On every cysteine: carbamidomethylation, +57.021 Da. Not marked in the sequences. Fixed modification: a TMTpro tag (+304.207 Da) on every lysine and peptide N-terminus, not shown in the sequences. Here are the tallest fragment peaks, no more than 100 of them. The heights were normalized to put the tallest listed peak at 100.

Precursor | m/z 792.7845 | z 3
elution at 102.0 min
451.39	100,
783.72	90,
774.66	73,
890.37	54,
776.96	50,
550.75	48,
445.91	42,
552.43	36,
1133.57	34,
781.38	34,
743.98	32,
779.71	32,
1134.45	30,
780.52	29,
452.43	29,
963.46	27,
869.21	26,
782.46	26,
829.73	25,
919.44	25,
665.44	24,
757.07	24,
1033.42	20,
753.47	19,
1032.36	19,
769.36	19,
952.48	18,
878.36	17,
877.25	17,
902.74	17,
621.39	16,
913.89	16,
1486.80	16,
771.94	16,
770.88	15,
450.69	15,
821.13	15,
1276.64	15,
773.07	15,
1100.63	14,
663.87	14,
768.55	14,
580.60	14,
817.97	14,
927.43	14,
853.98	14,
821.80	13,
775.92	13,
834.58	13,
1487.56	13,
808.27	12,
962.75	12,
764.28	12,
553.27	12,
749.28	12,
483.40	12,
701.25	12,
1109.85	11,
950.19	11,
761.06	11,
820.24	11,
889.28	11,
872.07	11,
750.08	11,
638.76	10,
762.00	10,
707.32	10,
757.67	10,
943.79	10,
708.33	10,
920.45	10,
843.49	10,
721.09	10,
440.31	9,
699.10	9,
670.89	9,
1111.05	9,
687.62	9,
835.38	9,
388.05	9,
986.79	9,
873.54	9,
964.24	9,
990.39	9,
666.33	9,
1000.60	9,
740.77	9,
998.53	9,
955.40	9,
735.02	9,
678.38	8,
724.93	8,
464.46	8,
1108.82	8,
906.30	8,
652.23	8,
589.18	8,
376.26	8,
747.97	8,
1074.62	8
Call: APLNVQFN[+0.9840]SPLPGDAVK, moderate, 80%; or APLN[+0.9840]VQFNSPLPGDAVK, very weak, 15%
Protein match: Filamin-B (FLNB, O75369); Measured neutral mass: 2375.332 Da
Identified fragments for the leading candidate:
y1 +K 451.39
y3 +AV 621.39
y6 +PGD 890.37
y6++ 445.91
y8 +PL 1100.63
y8++ 550.75
y10++ +N[+0.9840]S 652.23
y15++ 952.48
b1 +A 376.26
b7 1074.62
b9 +N[+0.9840]S 1276.64
b10++ +P 687.62
b11 +L 1486.80
b11++ 743.98
b13++ +PG 821.13
b12-H2O++ 783.72
y1 13C 452.43

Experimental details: Sampled organism(s): Homo sapiens. Experimental condition: material: cultured cells; health: pancreatic ductal adenocarcinoma (KRAS mutant); extract: total peptides (global proteome); multiplexed conditions: SCH772984 1 uM vs vehicle (DMSO), 1 h and 24 h; fraction: 8. Peptides were generated by digestion with trypsin. Mass spectrometer Orbitrap Fusion Lumos, fragmentation CID. Fragments were measured at unit resolution, so match them within 0.5 m/z.